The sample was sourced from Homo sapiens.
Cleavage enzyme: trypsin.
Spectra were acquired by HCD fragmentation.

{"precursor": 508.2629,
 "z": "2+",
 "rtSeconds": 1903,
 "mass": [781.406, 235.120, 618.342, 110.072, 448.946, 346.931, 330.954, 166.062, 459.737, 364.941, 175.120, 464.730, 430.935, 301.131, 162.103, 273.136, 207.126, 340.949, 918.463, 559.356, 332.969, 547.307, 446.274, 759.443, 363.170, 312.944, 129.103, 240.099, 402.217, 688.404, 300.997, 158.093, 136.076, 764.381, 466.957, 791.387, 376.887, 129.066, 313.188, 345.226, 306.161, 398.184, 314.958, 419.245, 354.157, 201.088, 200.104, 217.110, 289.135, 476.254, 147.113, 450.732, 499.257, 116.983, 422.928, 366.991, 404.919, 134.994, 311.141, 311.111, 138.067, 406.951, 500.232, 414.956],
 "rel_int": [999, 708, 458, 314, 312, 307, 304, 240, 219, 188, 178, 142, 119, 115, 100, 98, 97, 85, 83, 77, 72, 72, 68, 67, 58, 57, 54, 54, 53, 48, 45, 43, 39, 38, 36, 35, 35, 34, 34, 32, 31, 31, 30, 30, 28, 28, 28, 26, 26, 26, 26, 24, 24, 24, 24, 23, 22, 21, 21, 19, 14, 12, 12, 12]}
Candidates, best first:
  PHYAQLMR, firm
Chemical formula: C45H70N14O11S
Monoisotopic mass: 1014.5069 Da
Bonds covered: 7 of 7
Protein match: Nonsense-mediated mRNA decay factor SMG8 (SMG8, Q8ND04)
Organism: Homo sapiens
Precursor neutral mass: 1014.511 Da
Stretches of unproven order: none
Ion assignments:
781.406 y6
235.120 b2
618.342 y5
110.072 immonium H
459.737 y7^2+
175.120 y1
301.131 int HY
273.136 int HY-CO
207.126 a2
918.463 y7
547.307 y4
363.170 int YAQ
402.217 y3-NH3
158.093 y1-NH3
136.076 immonium Y
764.381 y6-NH3
313.188 int AQL
306.161 y2
398.184 b3
419.245 y3
200.104 int AQ
217.110 b2-H2O
289.135 y2-NH3
476.254 int YAQL
499.257 precursor-H2O^2+